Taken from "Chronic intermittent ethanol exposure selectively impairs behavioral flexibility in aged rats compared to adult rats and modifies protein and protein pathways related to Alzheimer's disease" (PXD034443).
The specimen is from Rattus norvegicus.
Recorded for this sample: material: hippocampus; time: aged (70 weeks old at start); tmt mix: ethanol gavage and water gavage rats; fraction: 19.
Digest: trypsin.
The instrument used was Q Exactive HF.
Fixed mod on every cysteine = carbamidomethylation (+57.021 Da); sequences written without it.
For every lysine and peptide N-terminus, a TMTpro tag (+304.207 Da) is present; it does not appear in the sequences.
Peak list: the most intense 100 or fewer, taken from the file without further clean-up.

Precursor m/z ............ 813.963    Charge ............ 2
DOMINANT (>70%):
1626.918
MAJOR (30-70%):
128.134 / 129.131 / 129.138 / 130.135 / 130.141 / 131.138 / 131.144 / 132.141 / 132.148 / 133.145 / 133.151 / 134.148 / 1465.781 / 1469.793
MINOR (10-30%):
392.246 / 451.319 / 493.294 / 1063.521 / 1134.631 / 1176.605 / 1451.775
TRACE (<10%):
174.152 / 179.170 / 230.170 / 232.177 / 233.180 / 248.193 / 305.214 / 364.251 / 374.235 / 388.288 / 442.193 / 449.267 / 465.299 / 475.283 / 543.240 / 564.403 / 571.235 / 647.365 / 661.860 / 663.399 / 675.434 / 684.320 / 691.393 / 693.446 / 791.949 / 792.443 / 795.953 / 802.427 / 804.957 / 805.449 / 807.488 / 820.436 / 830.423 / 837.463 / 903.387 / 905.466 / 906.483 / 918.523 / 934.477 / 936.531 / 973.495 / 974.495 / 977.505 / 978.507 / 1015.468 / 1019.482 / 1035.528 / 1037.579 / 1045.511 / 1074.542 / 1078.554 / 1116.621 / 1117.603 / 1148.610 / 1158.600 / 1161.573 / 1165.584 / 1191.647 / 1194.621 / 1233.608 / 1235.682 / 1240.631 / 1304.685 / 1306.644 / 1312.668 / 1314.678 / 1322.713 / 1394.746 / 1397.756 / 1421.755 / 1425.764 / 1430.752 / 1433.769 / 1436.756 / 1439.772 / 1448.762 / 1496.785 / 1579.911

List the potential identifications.
STPTENELK
Est. probability: 99%

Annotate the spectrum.
128.13 [tag reporter], 129.13 [tag reporter], 129.14 [tag reporter], 130.14 [tag reporter], 130.14 [tag reporter], 131.14 [tag reporter], 131.14 [tag reporter], 132.14 [tag reporter], 132.15 [tag reporter], 133.15 [tag reporter], 133.15 [tag reporter], 134.15 [tag reporter], 305.21 [tag ion], 364.25 [a1], 392.25 [b1], 442.19 [internal PTEN], 451.32 [y1], 465.30 [a2], 475.28 [b2-H2O], 493.29 [b2], 564.40 [y2], 571.24 [internal PTENE], 663.40 [a4], 675.43 [y3-H2O], 684.32 [internal PTENEL], 691.39 [b4], 693.45 [y3], 792.44 [a5], 802.43 [b5-H2O], 804.96 [precursor-H2O²⁺], 807.49 [y4], 820.44 [b5], 906.48 [a6], 918.52 [y5-H2O], 934.48 [b6], 936.53 [y5], 1035.53 [a7], 1037.58 [y6], 1045.51 [b7-H2O], 1063.52 [b7], 1116.62 [y7-H2O], 1117.60 [y7-NH3], 1134.63 [y7], 1148.61 [a8], 1158.60 [b8-H2O], 1176.61 [b8], 1235.68 [y8], 1626.92 [precursor]

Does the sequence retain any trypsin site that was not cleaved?
There are none.

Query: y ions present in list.
y1, y2, y3, y4, y5, y6, y7 and y8.

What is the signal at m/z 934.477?
m/z 934.477 is b6: the first 6 residues (STPTEN), charge 1+.